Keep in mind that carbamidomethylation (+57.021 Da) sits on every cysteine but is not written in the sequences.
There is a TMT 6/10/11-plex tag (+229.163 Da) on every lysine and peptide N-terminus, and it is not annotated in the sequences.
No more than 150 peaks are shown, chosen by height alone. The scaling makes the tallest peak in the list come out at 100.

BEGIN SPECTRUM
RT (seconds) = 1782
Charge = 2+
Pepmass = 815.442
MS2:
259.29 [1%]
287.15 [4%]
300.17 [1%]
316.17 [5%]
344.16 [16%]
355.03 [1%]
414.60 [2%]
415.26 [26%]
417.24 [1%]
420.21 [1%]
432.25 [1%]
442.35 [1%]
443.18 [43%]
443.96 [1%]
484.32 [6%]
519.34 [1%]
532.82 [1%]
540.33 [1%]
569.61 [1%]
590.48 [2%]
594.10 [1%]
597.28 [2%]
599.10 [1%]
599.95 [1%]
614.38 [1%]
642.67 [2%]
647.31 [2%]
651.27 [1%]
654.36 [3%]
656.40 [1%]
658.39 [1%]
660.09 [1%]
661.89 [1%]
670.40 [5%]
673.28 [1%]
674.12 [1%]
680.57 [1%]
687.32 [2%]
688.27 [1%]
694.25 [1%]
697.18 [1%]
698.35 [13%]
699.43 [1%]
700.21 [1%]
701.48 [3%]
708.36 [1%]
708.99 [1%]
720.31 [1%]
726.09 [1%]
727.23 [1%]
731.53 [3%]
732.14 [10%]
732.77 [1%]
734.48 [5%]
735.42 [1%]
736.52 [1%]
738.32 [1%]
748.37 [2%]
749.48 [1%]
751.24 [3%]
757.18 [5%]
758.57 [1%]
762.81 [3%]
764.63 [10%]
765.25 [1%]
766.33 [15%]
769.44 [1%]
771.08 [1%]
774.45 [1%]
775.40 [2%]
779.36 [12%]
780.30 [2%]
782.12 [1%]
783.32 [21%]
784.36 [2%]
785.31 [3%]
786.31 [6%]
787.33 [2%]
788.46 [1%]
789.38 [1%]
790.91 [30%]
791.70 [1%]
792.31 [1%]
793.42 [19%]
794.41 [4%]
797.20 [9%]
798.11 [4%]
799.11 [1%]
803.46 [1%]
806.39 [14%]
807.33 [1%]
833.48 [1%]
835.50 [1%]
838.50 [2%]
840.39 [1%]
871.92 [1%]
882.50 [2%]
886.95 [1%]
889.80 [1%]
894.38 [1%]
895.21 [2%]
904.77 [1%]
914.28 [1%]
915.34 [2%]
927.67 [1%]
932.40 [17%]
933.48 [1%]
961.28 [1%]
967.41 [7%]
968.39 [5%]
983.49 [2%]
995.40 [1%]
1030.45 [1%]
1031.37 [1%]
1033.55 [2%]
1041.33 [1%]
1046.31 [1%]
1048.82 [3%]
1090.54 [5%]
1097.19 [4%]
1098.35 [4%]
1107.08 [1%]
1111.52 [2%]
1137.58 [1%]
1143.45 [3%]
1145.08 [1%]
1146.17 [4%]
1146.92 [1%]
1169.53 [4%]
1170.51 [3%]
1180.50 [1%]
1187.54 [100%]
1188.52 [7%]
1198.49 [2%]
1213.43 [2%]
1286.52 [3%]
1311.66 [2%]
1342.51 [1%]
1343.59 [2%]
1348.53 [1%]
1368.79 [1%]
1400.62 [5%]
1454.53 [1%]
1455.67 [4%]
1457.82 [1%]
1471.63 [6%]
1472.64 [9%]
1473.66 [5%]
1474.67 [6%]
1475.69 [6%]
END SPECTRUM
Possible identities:
* GGVPGTPSTQSLGSR (0.99)
Modifications: only the fixed ones; Formula: C65[13C]4H117N20[15N]O24; Calculated mass: 1628.8685 Da; Cleavages seen: 8 of 14; From protein: Protein Aster-A (GRAMD1A, Q96CP6); Position in protein: 52-66; Observed mass: 1628.869 Da
Peak assignments: 287.15 [b1] | 316.17 [a2] | 344.16 [b2] | 415.26 [a3] | 443.18 [b3] | 597.28 [b5] | 670.40 [a6] | 698.35 [b6] | 699.43 [b6 isotope] | 806.39 [parent-H2O++] | 882.50 [b8] | 932.40 [y9] | 933.48 [y9 isotope] | 1033.55 [y10] | 1090.54 [y11] | 1169.53 [y12-H2O] | 1187.54 [y12] | 1188.52 [y12 isotope] | 1286.52 [y13] | 1455.67 [b14]

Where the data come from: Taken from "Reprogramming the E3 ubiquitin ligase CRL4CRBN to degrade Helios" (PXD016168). The sample was obtained from Homo sapiens. Recorded for this sample: run type: fraction series; strain: Jurkat; material: cells; health: T-cell acute lymphoblastic leukemia cell line; time: 4 hours; tmt channels: vehicle (DMSO) x3, ALV1 1 µM, ALV2 1 µM; fraction: 1. enzyme=trypsin. Spectra from Orbitrap Fusion Lumos, fragmentation method CID. The fragment scans are low resolution (about ±0.5 m/z).